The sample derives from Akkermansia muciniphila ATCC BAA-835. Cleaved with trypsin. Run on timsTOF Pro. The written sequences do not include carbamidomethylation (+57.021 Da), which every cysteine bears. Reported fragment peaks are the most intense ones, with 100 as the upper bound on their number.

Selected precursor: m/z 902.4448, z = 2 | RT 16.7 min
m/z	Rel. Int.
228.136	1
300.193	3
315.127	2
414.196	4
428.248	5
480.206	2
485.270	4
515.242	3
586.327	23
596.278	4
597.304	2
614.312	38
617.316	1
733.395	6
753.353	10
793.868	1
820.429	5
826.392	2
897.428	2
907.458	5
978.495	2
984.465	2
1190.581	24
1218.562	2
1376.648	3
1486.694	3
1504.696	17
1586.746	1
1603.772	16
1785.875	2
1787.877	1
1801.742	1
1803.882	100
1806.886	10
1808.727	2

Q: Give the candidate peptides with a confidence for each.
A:
1) SLVQGEPDASSFPSGGLR - confident

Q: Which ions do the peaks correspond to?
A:
| m/z | ion |
|---|---|
| 586.327 | y6 |
| 733.395 | y7 |
| 820.429 | y8 |
| 907.458 | y9 |
| 978.495 | y10 |
| 1190.581 | y12 |
| 1376.648 | y14 |
| 1504.696 | y15 |
| 1603.772 | y16 |
| 300.193 | b3 |
| 428.248 | b4 |
| 485.270 | b5 |
| 614.312 | b6 |
| 826.392 | b8 |
| 897.428 | b9 |
| 984.465 | b10 |
| 1218.562 | b12 |
| 1486.694 | y15-H2O |
| 1586.746 | y16-NH3 |
| 793.868 | y16-NH3(2+) |
| 1803.882 | prec |
| 315.127 | QGE internal |
| 414.196 | VQGE internal |